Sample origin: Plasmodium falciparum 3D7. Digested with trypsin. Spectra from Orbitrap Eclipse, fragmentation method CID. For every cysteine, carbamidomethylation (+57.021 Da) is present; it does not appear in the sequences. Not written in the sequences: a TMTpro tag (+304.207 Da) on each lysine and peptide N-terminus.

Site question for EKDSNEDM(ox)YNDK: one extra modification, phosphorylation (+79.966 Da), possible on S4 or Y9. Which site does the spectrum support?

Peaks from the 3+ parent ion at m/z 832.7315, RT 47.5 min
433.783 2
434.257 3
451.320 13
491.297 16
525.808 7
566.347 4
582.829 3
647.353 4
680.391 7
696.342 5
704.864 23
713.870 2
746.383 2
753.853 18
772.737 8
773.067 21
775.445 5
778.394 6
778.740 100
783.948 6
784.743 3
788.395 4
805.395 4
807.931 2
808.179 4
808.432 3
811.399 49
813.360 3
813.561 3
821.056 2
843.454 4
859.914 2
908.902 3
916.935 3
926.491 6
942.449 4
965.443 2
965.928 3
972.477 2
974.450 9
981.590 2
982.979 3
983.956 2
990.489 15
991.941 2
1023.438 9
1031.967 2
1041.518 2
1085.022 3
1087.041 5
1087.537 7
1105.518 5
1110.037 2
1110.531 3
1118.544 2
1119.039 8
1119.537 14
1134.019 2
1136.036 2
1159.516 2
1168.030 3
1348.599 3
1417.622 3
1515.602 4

The modified residue is S4: EKDS(ph)NEDM(ox)YNDK. The signal assigned to b6²⁺ at 696.342, b7²⁺ at 753.853 and y5 at 990.489 is compatible with S4 and not with Y9.

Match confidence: 0.99
Interpreted peaks: 433.783 -> b2²⁺ | 434.257 -> b1 | 451.320 -> y1 | 491.297 -> b3²⁺ | 525.808 -> b4-H3PO4²⁺ | 566.347 -> y2 | 582.829 -> b5-H3PO4²⁺ | 647.353 -> b6-H3PO4²⁺ | 680.391 -> y3 | 696.342 -> b6²⁺ | 704.864 -> b7-H3PO4²⁺ | 753.853 -> b7²⁺ | 811.399 -> precursor-CH4SO³⁺ | 843.454 -> y4 | 859.914 -> b9-H3PO4²⁺ | 908.902 -> b9²⁺ | 916.935 -> b10-H3PO4²⁺ | 926.491 -> y5-CH4SO | 965.928 -> b10²⁺ | 972.477 -> y5-H2O | 974.450 -> b11-H3PO4²⁺ | 981.590 -> b3 | 982.979 -> y11-H3PO4²⁺ | 990.489 -> y5 | 1023.438 -> b11²⁺ | 1031.967 -> y11²⁺ | 1041.518 -> y6-CH4SO | 1105.518 -> y6 | 1348.599 -> y8 | 1417.622 -> y9-H3PO4 | 1515.602 -> y9